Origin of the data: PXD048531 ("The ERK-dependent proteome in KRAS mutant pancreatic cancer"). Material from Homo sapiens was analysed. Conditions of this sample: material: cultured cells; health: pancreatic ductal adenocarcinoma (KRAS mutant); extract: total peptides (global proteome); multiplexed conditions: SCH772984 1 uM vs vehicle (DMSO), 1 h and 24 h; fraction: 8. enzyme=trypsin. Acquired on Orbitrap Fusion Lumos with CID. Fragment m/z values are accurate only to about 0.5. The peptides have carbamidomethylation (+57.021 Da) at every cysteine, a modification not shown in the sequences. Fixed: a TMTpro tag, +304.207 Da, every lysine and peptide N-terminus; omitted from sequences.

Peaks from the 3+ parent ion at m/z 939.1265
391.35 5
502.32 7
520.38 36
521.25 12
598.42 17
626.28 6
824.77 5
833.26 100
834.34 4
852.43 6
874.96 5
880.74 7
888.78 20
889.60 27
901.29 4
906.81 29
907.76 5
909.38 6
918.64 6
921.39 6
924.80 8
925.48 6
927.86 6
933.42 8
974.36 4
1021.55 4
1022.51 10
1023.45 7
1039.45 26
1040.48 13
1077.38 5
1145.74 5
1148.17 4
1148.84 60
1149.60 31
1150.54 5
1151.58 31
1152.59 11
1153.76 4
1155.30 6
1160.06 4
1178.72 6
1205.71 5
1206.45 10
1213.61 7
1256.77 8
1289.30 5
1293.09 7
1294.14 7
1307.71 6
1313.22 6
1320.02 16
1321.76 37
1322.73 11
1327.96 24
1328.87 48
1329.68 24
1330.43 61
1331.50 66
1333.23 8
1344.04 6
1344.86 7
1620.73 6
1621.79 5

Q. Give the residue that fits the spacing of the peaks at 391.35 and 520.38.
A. Observed difference: 129.03. Matching residue: glutamate (E). Residue mass: 129.04.

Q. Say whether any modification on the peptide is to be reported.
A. None to report.

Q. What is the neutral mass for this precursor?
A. Computed: 2814.358 Da. Method: (m/z − 1.00728) × 3.

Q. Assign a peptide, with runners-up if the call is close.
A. TTCGQGLEGPWERPPPLDESER, confident

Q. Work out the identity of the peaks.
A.
m/z 833.26: y14²⁺
m/z 1148.84: b18²⁺
m/z 520.38: y4
m/z 1151.58: b8
m/z 1039.45: y9
m/z 598.42: y10²⁺
m/z 1040.48: y9 iso1
m/z 521.25: y4 iso1
m/z 1152.59: b8 iso1
m/z 1022.51: b7
m/z 1256.77: b20²⁺
m/z 1023.45: b7 iso1
m/z 502.32: y4-H2O
m/z 925.48: y8-NH3
m/z 1620.73: b12
m/z 852.43: b5
m/z 909.38: b6
m/z 1155.30: y20²⁺
m/z 1621.79: b12 iso1
m/z 391.35: y3
m/z 1205.71: y21²⁺
m/z 1021.55: y9-H2O